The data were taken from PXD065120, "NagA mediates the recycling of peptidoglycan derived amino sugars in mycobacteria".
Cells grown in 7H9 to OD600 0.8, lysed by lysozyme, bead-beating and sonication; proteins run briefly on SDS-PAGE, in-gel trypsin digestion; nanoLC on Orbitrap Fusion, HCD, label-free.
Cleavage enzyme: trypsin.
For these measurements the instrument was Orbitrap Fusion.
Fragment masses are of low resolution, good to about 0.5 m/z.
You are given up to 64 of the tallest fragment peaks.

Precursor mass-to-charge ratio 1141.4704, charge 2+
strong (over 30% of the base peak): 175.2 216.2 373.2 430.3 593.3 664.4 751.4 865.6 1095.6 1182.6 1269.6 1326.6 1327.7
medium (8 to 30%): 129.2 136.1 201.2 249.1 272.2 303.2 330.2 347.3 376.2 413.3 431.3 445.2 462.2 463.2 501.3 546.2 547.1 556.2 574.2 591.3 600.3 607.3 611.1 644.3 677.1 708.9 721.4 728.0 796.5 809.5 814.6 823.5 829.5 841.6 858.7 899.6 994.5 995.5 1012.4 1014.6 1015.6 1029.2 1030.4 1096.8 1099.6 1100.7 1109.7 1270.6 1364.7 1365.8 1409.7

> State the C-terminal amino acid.
Arginine [R].

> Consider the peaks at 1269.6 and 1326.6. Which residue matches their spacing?
Gap: 57.0 | Match: glycine (G) | Residue mass: 57.0

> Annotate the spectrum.
175.2: y1 +R; 373.2: y3 +PT; 430.3: y4 +G; 593.3: y5 +Y; 664.4: y6 +A; 751.4: y7 +S; 865.6: y8 +N; 994.5: y9 +E; 1095.6: y10 +T; 1182.6: y11 +S; 1269.6: y12 +S; 1326.6: y13 +G; 216.2: b2 +TN; 347.3: b3 +M; 462.2: b4 +D; 591.3: b5 +E; 809.5: b7 +FA; 413.3: y4-NH3; 330.2: b3-NH3; 445.2: b4-NH3; 574.2: b5-NH3; 721.4: b6-NH3; 136.1: imm Y; 431.3: y4 isotope; 1270.6: y12 isotope; 1327.7: y13 isotope

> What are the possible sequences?
TNMDEFAM(ox)GSSTENSAYGPTR
Chance of being right: 0.99
Could also be: nothing close